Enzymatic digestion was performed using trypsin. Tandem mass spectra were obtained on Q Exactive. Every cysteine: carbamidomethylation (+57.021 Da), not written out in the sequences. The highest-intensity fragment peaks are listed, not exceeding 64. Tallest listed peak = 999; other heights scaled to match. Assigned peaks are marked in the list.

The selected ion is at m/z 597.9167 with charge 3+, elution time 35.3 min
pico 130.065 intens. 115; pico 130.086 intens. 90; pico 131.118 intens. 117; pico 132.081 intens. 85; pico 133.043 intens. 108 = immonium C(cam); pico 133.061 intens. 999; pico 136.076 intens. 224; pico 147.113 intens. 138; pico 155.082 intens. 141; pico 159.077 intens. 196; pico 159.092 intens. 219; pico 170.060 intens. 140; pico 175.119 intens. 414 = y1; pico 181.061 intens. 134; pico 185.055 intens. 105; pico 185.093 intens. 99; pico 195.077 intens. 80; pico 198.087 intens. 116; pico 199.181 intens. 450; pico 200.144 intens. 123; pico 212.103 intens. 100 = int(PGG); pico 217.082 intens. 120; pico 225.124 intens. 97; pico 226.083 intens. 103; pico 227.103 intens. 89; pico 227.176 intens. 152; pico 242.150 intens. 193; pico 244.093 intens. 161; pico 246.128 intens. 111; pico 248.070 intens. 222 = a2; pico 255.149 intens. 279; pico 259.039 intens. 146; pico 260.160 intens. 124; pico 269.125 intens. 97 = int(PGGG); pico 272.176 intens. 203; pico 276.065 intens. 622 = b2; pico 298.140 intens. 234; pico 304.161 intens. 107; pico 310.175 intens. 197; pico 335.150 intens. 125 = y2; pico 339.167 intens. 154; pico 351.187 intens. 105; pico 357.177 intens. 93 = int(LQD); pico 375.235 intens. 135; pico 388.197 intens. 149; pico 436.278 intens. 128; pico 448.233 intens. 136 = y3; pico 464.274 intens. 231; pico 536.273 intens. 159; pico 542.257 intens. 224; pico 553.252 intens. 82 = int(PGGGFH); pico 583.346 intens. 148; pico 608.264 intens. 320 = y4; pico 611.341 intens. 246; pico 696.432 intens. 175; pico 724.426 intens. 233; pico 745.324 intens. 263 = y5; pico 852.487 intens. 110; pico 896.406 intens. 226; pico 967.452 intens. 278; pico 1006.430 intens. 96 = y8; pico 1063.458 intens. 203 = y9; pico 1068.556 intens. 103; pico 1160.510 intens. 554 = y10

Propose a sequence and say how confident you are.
{"DCLQDPGGGFHCLCR": "high, 99%"}